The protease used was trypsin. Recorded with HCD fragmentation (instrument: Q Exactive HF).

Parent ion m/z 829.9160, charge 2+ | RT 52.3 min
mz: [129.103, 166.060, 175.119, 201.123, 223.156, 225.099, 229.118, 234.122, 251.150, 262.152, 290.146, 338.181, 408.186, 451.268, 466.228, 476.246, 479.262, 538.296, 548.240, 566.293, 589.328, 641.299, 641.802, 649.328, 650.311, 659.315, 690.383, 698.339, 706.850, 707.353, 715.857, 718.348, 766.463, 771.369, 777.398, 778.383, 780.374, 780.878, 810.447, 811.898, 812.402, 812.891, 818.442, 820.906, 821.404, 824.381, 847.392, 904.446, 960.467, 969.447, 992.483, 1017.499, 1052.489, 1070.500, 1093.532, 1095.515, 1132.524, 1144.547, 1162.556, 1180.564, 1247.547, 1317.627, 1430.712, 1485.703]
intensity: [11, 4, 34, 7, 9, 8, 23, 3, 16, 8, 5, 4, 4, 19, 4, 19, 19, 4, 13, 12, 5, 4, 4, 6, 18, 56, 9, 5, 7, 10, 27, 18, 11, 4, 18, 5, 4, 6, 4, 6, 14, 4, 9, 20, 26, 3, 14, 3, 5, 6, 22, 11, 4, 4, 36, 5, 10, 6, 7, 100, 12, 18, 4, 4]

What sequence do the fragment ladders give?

The precursor sits at m/z 829.9160 with charge 2+, so the neutral mass is 1657.817 Da.

In the y series, reading runs from the C-terminus and begins at water plus a proton (19.018):
y1 175.119: +156.101 = R
y2 290.146: +115.027 = D
y4 476.246: +186.100 = a gap consistent with S + V
y5 589.328: +113.082 = L/I
y6 690.383: +101.055 = T
y7 818.442: +128.059 = Q
y? 992.483: +174.041 = a gap that this step does not resolve
y? 1093.532: +101.049 = T
y? 1180.564: +87.032 = S
y? 1317.627: +137.063 = H
y? 1430.712: +113.085 = L/I
What is left from the last y ion to MH+: 228.11 = a gap consistent with D + L/I, or E + V, or M + P

b ladder as read from the N-terminus, with a proton (1.007) as the base:
b2 229.118: +228.111 = a gap consistent with D + L/I, or E + V, or M + P
b4 479.262: +250.144 = a gap consistent with H + L/I
b5 566.293: +87.031 = S
b? 969.447: +403.154 = a gap that this step does not resolve
b? 1070.500: +101.053 = T

These singly charged ions give only part of the sequence: [228.111 Da]LHST[174.041 Da]QTL[186.100 Da]DR. Read L as L or I.

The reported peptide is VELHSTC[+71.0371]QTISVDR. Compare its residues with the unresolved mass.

228.111: VE, 228.111 by calculation
174.041: C[+71.0371], 174.046 by calculation
186.100: SV, 186.100 by calculation
The peptide's calculated mass is 1657.809 Da.

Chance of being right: 90%
Identified fragments: 175.119 -> y1 | 201.123 -> a2 | 223.156 -> internal LH-CO | 225.099 -> internal HS | 229.118 -> b2 | 251.150 -> internal LH | 290.146 -> y2 | 338.181 -> internal LHS | 451.268 -> a4 | 476.246 -> y4 | 479.262 -> b4 | 538.296 -> a5 | 566.293 -> b5 | 589.328 -> y5 | 649.328 -> b6-H2O | 650.311 -> y11-H2O++ | 659.315 -> y11++ | 690.383 -> y6 | 706.850 -> y12-H2O++ | 707.353 -> y12-H2O++ M+1 | 715.857 -> y12++ | 771.369 -> y13-H2O++ | 780.374 -> y13++ | 780.878 -> y13++ M+1 | 818.442 -> y7 | 820.906 -> precursor-H2O++ | 821.404 -> precursor-NH3++ | 969.447 -> b8 | 992.483 -> y8 | 1052.489 -> b9-H2O | 1070.500 -> b9 | 1093.532 -> y9 | 1162.556 -> y10-H2O | 1180.564 -> y10 | 1317.627 -> y11 | 1430.712 -> y12